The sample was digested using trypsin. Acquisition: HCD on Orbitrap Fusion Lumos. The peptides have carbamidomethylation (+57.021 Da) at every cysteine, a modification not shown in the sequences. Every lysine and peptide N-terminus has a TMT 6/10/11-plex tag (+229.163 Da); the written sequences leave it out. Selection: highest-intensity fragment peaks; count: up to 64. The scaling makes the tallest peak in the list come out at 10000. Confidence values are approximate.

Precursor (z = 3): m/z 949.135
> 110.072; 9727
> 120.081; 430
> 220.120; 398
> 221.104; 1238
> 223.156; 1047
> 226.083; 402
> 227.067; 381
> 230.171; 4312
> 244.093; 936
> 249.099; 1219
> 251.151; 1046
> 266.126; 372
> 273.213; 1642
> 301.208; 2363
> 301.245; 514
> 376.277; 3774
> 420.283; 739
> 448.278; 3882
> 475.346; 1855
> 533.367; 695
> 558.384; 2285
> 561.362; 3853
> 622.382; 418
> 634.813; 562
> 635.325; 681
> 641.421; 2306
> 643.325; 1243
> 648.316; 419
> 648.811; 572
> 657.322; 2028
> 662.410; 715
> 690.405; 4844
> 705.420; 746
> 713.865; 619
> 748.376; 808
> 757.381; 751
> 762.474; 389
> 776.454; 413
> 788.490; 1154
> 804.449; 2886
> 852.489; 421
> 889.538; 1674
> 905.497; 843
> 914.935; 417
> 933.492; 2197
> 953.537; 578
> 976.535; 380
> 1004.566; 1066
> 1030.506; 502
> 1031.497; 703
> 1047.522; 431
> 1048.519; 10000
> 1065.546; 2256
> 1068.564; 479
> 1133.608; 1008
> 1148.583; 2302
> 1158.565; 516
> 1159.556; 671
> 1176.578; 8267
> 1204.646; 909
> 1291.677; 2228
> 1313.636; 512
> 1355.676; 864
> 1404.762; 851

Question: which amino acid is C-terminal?
K (lysine).

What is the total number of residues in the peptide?
Its length is 20 residues.

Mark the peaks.
110.072  Imm-H
120.081  Imm-F
223.156  internal-HL-28
226.083  internal-EN-18
230.171  cleaved tag
244.093  internal-EN
251.151  internal-HL
266.126  internal-QH
273.213  a1
301.208  b1
376.277  y1
420.283  a2
448.278  b2
475.346  y2
533.367  a3
558.384  y3-64
561.362  b3
622.382  y3
648.316  b9-18^2+
648.811  b9-17^2+
657.322  b9^2+
662.410  a4
690.405  b4
705.420  y4-64
713.865  b10^2+
748.376  b11-18^2+
757.381  b11^2+
776.454  a5
804.449  b5
852.489  y5-64
905.497  a6
914.935  b14^2+
933.492  b6
953.537  y6-64
1030.506  b7-18
1031.497  b7-17
1048.519  b7
1068.564  y7-64
1148.583  a8
1158.565  b8-18
1159.556  b8-17
1176.578  b8
1313.636  b9
1355.676  y10-64

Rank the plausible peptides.
AFLENEDQHLSAEDTFM[+15.9949]M[+15.9949]VK 99%

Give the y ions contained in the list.
y1, y2 and y3.

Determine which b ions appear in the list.
b1, b2, b3, b4, b5, b6, b7, b8, b9, b10, b11 and b14.

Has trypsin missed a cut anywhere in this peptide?
Zero missed sites.